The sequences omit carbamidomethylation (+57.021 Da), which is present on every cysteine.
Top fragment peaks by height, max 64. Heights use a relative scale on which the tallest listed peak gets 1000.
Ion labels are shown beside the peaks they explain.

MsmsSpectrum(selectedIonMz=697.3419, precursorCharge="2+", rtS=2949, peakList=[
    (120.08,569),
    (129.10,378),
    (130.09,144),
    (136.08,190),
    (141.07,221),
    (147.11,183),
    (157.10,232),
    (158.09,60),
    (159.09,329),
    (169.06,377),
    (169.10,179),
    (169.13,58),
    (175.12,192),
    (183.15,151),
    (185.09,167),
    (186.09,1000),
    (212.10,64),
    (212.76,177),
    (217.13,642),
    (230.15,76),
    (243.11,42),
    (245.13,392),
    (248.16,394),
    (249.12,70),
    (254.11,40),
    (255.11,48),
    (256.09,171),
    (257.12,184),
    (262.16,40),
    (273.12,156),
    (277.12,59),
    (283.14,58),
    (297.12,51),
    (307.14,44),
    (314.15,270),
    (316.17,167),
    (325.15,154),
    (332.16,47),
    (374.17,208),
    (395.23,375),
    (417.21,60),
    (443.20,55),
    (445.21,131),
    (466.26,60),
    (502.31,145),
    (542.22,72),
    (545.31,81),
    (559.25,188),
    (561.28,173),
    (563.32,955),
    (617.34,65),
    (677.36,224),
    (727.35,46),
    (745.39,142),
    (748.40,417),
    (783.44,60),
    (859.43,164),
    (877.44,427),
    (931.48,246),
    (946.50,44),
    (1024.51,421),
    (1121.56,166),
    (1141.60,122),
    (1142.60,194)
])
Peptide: none found

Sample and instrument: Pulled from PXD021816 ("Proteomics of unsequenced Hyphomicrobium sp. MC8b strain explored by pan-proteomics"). Sample organism: Hyphomicrobium sp. MC8b. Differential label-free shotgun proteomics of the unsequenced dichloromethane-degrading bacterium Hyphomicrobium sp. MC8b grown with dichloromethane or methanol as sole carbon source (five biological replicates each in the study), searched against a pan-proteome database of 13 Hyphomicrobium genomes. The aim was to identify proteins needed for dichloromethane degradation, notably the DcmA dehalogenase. Experimental condition: strain: MC8b; material: cells; medium: mineral minimal medium; time: exponential phase; genome: PRJEB40967. The enzyme used for digestion was trypsin. The measurements were made on Q Exactive HF.